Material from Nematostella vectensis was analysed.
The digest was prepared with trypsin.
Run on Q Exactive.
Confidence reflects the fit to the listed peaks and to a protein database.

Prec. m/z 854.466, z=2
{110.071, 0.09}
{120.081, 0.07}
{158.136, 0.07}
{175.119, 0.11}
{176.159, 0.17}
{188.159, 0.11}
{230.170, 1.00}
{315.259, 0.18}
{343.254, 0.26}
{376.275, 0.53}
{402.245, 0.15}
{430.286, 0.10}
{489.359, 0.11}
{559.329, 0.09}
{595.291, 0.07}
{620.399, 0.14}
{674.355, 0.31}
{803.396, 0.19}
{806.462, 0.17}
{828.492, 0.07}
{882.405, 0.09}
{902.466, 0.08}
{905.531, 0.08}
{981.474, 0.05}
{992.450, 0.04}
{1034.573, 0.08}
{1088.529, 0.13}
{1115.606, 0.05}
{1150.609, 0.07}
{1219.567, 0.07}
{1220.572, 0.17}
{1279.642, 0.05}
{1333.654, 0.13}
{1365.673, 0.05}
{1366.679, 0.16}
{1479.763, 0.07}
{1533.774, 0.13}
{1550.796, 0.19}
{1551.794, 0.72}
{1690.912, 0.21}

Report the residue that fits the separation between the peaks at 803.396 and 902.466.
Spacing 99.070 -> valine (V), residue mass 99.068.

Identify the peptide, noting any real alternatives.
  [TMT6plex]-LSEDEVGEMIK[TMT6plex]	firm

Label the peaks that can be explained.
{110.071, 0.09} unknown
{120.081, 0.07} unknown
{158.136, 0.07} unknown
{175.119, 0.11} unknown
{176.159, 0.17} unknown
{188.159, 0.11} unknown
{230.170, 1.00} intact tag
{315.259, 0.18} a1
{343.254, 0.26} b1
{376.275, 0.53} y1
{402.245, 0.15} unknown
{430.286, 0.10} b2
{489.359, 0.11} y2
{559.329, 0.09} b3
{595.291, 0.07} unknown
{620.399, 0.14} y3
{674.355, 0.31} b4
{803.396, 0.19} b5
{806.462, 0.17} y5
{828.492, 0.07} unknown
{882.405, 0.09} unknown
{902.466, 0.08} b6
{905.531, 0.08} y6
{981.474, 0.05} unknown
{992.450, 0.04} unknown
{1034.573, 0.08} y7
{1088.529, 0.13} b8
{1115.606, 0.05} unknown
{1150.609, 0.07} unknown
{1219.567, 0.07} b9
{1220.572, 0.17} unknown
{1279.642, 0.05} unknown
{1333.654, 0.13} unknown
{1365.673, 0.05} y10
{1366.679, 0.16} unknown
{1479.763, 0.07} unknown
{1533.774, 0.13} unknown
{1550.796, 0.19} unknown
{1551.794, 0.72} unknown
{1690.912, 0.21} unknown

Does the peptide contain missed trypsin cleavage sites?
No.

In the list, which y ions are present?
y1, y2, y3, y5, y6, y7 and y10.

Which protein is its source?
EF-hand domain-containing protein (NEMVEDRAFT_v1g216465, A7SRU7), residues 117 to 127.

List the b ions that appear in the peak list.
b1, b2, b3, b4, b5, b6, b8 and b9.